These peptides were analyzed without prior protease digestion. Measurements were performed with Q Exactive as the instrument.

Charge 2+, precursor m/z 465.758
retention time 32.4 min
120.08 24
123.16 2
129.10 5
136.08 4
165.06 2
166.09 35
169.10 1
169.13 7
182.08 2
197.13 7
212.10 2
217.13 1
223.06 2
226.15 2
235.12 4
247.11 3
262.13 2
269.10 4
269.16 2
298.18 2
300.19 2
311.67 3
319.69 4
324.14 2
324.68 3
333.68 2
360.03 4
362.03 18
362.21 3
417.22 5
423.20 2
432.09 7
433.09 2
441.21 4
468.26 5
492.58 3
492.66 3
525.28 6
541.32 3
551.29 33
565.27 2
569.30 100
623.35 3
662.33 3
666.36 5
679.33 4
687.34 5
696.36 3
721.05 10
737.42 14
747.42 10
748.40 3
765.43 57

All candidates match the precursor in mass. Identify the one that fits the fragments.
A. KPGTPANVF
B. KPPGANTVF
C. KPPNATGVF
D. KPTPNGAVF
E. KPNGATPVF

Candidate E.

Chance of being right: 99%
Fragment matches:
y1	166.09
y3	362.21
b2	226.15
b5	468.26
b6	569.30
b7	666.36
b7++	333.68
b8	765.43
y7-H2O	687.34
b6-H2O	551.29
b7-H2O++	324.68
b8-H2O	747.42
b8-NH3	748.40
int. PV-CO	169.13
int. PV	197.13
int. PN	212.10
int. TPV	298.18
int. PNGAT	441.21